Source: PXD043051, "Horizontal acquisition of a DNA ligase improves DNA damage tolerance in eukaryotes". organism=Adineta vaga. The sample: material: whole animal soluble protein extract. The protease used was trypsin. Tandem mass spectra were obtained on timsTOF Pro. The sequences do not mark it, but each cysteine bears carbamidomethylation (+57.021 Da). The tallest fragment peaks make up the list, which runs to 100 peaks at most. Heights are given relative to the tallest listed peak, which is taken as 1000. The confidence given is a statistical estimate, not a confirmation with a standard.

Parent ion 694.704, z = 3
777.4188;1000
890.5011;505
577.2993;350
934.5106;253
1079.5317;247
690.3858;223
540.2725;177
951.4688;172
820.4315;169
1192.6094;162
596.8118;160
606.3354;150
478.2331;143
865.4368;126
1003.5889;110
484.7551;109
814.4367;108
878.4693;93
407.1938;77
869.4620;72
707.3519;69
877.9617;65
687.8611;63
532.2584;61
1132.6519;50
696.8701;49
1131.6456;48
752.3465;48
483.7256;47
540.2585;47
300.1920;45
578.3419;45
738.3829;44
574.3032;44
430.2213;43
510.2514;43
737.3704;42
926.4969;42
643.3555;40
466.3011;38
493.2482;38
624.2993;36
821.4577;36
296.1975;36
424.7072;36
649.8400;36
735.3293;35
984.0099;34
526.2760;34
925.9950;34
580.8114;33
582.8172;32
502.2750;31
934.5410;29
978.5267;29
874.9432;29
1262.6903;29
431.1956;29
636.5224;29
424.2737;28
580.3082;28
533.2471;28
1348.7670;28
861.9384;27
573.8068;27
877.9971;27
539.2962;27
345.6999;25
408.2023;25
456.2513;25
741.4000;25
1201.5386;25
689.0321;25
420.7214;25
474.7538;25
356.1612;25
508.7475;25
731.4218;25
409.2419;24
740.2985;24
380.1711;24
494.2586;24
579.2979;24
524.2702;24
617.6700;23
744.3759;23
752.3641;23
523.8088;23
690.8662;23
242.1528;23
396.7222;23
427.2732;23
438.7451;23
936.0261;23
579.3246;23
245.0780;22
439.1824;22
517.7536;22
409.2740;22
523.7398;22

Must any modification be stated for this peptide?
No modification to report.

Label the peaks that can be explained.
y3 = 407.1938 | y4 = 478.2331 | y5 = 577.2993 | y6 = 690.3858 | y6^2 = 345.6999 | y7 = 777.4188 | y8 = 890.5011 | y9 = 1003.5889 | y10 = 1131.6456 | y11 = 1262.6903 | y15^2 = 877.9617 | y16^2 = 934.5106 | b4 = 456.2513 | b6 = 707.3519 | b7 = 820.4315 | b8 = 951.4688 | b9 = 1079.5317 | b9^2 = 540.2725 | b10 = 1192.6094 | b10^2 = 596.8118 | b12^2 = 696.8701 | y15-NH3^2 = 869.4620 | y16-NH3^2 = 925.9950 | b12-H2O^2 = 687.8611 | a3 = 300.1920 | precursor-NH3^3 = 689.0321 | internal QNH = 380.1711 | internal VAME = 431.1956 | internal HLMQ = 510.2514 | y15^2 13C = 878.4693 | y16-NH3^2 13C = 926.4969 | y10 13C = 1132.6519

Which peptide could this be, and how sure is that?
#1 DVIQNHLMQILSIVAMEK [firm, 99%]